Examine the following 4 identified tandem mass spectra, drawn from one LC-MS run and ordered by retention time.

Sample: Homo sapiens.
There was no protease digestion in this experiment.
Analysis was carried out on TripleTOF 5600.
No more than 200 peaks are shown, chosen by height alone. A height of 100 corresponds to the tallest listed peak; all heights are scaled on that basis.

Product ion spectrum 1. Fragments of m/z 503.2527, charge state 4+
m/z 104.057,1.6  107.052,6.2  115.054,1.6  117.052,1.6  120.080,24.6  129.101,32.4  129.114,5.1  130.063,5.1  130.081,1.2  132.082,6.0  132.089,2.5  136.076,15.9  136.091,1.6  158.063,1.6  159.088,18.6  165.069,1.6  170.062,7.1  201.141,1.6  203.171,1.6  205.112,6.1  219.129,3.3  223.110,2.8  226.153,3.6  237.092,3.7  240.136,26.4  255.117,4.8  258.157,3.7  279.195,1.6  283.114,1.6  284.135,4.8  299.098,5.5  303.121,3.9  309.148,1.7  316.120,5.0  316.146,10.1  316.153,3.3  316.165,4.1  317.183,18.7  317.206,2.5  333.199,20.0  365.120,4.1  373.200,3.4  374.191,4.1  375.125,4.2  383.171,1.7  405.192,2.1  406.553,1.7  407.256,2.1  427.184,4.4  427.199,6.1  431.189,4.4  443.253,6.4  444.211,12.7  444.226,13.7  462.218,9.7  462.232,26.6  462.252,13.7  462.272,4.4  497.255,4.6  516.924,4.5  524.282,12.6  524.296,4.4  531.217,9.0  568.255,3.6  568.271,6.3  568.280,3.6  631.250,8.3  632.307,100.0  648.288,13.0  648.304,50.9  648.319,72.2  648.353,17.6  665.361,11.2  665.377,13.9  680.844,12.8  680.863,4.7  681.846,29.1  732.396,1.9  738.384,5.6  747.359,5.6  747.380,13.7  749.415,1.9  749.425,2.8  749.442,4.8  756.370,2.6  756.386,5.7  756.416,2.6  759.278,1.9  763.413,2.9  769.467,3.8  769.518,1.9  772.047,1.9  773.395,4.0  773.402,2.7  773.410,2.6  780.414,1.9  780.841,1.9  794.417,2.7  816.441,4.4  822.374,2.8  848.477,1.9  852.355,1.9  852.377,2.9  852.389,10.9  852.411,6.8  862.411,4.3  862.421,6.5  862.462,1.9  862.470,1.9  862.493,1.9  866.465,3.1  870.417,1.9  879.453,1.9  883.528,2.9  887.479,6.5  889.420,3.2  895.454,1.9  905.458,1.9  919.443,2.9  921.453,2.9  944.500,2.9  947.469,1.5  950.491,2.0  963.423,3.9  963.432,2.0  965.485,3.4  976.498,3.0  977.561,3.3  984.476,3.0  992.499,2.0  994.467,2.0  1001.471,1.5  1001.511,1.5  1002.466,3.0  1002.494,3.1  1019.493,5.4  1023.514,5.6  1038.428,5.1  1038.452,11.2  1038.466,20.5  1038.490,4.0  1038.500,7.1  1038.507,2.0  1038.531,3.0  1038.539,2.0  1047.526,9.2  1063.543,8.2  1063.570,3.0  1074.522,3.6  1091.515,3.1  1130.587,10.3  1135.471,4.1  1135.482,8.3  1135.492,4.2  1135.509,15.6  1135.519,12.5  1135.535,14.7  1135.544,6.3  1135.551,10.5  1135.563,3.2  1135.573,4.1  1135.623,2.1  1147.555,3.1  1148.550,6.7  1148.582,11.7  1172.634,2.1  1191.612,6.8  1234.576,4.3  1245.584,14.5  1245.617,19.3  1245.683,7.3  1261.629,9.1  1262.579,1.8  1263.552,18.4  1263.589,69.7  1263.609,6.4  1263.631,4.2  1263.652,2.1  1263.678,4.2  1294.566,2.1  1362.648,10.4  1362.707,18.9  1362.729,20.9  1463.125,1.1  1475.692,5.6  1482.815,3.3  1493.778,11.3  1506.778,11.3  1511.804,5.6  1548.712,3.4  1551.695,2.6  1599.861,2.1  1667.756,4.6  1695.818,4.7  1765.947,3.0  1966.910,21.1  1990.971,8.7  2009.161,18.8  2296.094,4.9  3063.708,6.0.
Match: KPWGRTASYTDVWEKW
How sure: 90%
Alternative assignments: none
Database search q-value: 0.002 | Protein match: Glycosyltransferase 8 domain-containing protein 1 (GLT8D1, Q68CQ7) | Protein's organism: Homo sapiens | Measured neutral mass: 2008.982 Da
What each peak is:
ion	m/z
b11++	632.307
y4+	648.319
b12++	681.846
y3+	462.232
y2+	333.199
b11-H2O+	1245.617
b12+	1362.707
Imm-Y	136.076
y5+	747.380
y3-H2O+	444.226
b9++	524.282
b10+	1148.582
b10-H2O+	1130.587
y4-NH3++	316.146
b9+	1047.526
b11+	1263.609
Imm-R	129.114
internal PWGR	497.255
b13+++	516.924
y6+	862.411
y2-NH3+	316.165
y5++	374.191
b2+	226.153
internal TDV	316.153
b8-H2O+	866.465
y3-NH3++	223.110
y7+	963.432
b7-NH3+	780.414

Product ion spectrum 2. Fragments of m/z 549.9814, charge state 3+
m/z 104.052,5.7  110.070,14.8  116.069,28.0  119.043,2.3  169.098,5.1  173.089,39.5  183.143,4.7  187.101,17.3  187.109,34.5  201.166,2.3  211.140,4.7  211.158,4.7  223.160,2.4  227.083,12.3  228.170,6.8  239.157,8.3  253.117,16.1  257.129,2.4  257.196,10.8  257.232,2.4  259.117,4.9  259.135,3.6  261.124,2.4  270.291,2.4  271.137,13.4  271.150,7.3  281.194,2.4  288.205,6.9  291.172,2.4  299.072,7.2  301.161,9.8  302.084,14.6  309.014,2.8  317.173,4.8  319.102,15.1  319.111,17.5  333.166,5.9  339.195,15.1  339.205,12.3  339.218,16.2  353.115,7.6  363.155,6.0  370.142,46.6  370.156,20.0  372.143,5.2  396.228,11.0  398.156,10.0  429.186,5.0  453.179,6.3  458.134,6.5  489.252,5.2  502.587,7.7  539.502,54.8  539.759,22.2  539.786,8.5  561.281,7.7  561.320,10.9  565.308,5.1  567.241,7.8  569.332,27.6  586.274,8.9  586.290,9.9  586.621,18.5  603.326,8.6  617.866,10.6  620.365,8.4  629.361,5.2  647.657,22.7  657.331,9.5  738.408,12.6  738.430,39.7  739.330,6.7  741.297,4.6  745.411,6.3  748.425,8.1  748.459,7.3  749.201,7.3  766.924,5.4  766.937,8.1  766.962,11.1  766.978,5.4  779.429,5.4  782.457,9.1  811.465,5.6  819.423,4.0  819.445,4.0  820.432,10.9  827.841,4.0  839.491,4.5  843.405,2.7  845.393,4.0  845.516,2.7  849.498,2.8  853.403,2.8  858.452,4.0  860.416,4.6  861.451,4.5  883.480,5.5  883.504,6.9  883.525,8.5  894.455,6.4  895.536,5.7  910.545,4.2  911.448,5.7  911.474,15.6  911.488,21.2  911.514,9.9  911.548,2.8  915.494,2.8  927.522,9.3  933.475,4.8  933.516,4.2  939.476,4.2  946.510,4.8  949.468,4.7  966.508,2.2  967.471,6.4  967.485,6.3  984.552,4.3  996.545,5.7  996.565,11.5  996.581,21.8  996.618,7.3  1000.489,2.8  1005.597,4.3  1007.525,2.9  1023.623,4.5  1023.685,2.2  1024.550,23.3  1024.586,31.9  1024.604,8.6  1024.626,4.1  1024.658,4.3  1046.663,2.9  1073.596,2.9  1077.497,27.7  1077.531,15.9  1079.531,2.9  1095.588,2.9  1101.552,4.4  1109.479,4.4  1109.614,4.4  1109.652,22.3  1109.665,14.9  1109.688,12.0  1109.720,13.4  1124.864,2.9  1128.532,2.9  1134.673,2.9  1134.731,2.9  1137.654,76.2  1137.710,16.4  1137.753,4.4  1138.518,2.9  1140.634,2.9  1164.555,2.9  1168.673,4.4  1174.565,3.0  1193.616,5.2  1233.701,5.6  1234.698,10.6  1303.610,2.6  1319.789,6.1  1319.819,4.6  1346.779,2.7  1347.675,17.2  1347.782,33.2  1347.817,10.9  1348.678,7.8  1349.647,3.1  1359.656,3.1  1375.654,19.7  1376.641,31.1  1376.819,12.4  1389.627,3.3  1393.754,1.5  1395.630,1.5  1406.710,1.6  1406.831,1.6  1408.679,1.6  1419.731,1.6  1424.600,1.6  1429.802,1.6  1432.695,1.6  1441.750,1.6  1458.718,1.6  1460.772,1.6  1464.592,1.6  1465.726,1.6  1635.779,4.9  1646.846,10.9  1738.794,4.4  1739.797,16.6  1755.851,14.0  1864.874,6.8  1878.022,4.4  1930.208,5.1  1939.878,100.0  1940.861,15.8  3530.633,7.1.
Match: NVHLRAGYIIPLQGP
How sure: 99%
Alternative assignments: none
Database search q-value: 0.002 | Protein match: Lysosomal alpha-glucosidase (GAA, P10253) | Protein's organism: Homo sapiens | Measured neutral mass: 1646.922 Da
What each peak is:
ion	m/z
b10+	1137.654
b13++	738.430
y2+	173.089
b12+	1347.782
b9+	1024.586
y1+	116.069
b10++	569.332
a9+	996.581
b8+	911.488
a10+	1109.665
Imm-H	110.070
internal PLQ	339.205
y4-H2O+	396.228
b11+	1234.698
b11++	617.866
y3+	301.161
b5-NH3+	603.326
b5+	620.365
b14++	766.937
b7+	748.425
y8-NH3+	883.504
b8-NH3+	894.455
a12+	1319.789
b3-H2O+	333.166
b9-NH3+	1007.525

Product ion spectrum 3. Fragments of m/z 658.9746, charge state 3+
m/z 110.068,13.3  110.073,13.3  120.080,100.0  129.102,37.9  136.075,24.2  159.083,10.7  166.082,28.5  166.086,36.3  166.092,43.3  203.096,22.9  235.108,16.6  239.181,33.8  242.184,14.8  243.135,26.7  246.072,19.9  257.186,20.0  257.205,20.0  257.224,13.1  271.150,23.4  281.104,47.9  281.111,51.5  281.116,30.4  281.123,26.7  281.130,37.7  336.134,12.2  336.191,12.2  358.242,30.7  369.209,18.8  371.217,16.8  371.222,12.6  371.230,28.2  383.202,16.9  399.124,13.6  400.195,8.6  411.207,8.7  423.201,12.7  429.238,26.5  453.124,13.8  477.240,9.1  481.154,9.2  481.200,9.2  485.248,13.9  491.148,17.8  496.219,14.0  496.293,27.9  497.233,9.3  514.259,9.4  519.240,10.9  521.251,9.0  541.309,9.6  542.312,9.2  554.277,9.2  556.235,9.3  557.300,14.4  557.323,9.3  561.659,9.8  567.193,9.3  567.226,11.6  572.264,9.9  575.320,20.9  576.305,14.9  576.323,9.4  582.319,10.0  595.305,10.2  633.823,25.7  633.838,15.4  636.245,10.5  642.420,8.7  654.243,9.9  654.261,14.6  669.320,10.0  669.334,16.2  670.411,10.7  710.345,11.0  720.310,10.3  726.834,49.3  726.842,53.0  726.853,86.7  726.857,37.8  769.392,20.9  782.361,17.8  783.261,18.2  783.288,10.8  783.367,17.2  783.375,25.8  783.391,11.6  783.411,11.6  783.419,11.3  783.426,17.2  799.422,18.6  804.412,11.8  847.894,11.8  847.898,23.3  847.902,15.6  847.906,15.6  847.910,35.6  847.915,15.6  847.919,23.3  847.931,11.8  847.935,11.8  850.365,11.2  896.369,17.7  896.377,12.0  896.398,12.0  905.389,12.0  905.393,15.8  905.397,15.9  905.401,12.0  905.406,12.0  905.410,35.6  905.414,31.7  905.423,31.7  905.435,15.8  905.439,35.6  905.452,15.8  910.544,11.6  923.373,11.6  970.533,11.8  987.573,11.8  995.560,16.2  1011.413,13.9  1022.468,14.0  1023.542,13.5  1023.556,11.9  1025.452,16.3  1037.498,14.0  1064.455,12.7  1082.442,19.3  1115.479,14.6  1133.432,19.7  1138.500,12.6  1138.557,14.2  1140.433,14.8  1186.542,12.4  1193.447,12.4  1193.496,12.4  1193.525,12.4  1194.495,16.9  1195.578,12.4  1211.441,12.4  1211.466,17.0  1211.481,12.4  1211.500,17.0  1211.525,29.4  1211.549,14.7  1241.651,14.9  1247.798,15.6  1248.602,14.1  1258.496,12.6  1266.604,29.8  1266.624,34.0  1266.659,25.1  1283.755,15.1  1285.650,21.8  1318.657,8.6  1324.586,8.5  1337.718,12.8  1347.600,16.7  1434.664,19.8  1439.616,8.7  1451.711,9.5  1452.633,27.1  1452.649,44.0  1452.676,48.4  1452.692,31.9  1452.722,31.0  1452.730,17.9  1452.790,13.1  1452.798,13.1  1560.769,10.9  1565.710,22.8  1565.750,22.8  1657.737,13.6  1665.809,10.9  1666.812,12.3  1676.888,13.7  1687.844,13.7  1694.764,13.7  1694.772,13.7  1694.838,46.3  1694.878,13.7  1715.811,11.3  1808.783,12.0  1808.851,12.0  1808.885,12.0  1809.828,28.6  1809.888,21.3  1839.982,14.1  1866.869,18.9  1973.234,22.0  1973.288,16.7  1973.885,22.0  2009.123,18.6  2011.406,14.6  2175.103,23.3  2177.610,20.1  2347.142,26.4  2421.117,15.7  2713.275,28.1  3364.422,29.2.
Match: KIEWLESHQDADIEDF
How sure: 99%
Alternative assignments: none
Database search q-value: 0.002 | Protein match: Endoplasmic reticulum chaperone BiP (HSPA5, P11021) | Protein's organism: Homo sapiens | Measured neutral mass: 1973.902 Da
What each peak is:
ion	m/z
Imm-F	120.080
b12++	726.842
y2+	281.111
b12+	1452.676
b14+	1694.838
y1+	166.086
b15++	905.414
b10+	1266.604
b15+	1809.828
b3+	371.230
b13++	783.375
b10++	633.823
b13+	1565.750
b12-H2O+	1434.664
b6+	799.422
b11++	669.334
b14++	847.906
b9++	576.305
b2+	242.184
b4+	557.300
b10-H2O+	1248.602
b8+	1023.542
Imm-H	110.073
a14+	1666.812
b15-H2O++	896.398
b5+	670.411

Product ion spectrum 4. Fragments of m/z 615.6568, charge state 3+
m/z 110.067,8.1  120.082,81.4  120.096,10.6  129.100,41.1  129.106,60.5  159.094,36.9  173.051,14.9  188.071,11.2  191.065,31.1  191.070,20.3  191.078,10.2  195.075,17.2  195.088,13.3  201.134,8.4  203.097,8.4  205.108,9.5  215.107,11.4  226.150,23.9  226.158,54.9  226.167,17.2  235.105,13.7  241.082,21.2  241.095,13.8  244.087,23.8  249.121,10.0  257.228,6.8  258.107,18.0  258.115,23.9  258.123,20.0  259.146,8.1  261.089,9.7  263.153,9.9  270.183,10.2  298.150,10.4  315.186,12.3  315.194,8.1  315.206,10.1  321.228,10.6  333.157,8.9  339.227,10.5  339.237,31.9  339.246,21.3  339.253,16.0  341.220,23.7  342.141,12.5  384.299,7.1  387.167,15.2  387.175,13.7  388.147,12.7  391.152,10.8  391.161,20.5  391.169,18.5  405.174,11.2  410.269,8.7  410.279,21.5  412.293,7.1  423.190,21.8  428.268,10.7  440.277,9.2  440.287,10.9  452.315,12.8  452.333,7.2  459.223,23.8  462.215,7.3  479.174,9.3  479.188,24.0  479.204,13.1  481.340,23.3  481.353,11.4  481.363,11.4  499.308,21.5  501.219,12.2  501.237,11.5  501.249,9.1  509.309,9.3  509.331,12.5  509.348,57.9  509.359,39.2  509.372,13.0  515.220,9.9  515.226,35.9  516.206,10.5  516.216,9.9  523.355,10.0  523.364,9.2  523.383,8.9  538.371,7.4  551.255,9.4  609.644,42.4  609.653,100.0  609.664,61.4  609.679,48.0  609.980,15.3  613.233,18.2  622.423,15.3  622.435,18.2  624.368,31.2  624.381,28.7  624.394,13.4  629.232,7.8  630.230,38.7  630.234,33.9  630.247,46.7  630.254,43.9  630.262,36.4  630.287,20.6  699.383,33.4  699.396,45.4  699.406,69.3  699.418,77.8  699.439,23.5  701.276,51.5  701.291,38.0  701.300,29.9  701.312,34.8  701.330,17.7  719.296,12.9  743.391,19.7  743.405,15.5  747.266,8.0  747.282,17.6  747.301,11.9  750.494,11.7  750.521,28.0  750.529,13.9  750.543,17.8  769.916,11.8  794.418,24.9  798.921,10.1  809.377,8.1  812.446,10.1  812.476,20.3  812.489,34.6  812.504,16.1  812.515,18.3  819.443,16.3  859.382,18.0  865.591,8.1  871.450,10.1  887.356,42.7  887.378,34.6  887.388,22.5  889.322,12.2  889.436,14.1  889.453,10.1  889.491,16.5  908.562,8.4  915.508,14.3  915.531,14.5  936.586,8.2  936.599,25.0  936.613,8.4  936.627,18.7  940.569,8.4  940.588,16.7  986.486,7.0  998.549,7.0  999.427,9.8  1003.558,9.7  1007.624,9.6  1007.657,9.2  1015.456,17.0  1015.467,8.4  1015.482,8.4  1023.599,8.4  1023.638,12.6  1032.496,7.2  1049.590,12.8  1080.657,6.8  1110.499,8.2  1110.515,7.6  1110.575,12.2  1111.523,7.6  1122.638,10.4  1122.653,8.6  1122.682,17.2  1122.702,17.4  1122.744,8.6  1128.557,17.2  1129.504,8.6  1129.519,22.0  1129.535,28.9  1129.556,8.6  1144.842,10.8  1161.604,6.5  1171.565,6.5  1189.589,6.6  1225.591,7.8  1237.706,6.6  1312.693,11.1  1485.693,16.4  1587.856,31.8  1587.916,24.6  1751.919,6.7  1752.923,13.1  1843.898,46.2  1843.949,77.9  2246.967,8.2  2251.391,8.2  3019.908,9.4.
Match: QEFQDAWKLPKIAVDG
How sure: 90%
Alternative assignments: none
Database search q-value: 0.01 | Protein match: NADPH oxidase 2 (CYBB, P04839) | Protein's organism: Homo sapiens | Measured neutral mass: 1843.949 Da
What each peak is:
ion	m/z
p-H2O+++	609.653
Imm-F	120.082
y7+	699.406
internal PKIAV	509.348
b5-H2O+	630.254
b6-H2O+	701.291
Imm-W	159.094
b4-H2O+	515.226
b7-H2O+	887.378
y8+	812.489
internal KLP	339.237
y14+	1587.856
internal PKIAVD	624.368
y2+	191.065
b9-NH3+	1129.535
y14++	794.418
internal PKIA	410.279
internal AWKL	499.308
b2-NH3+	241.082
internal FQD	391.161
b2+	258.107
b9-H2O+	1128.557
b8-H2O+	1015.456
y9+	940.588
b14-NH3++	819.443
p-H2O+++ 13C	609.980
b3-H2O+	387.167
y2-H2O+	173.051
b15-NH3+	1752.923
b6+	719.296
internal LPKI	452.315
b3-NH3+	388.147
b13-NH3++	769.916
b3+	405.174
y12+	1312.693
internal WKL	428.268
b4-NH3+	516.206
internal DAWK	501.249
b10-H2O+	1225.591
internal KIAV	412.293
b15-H2O+	1751.919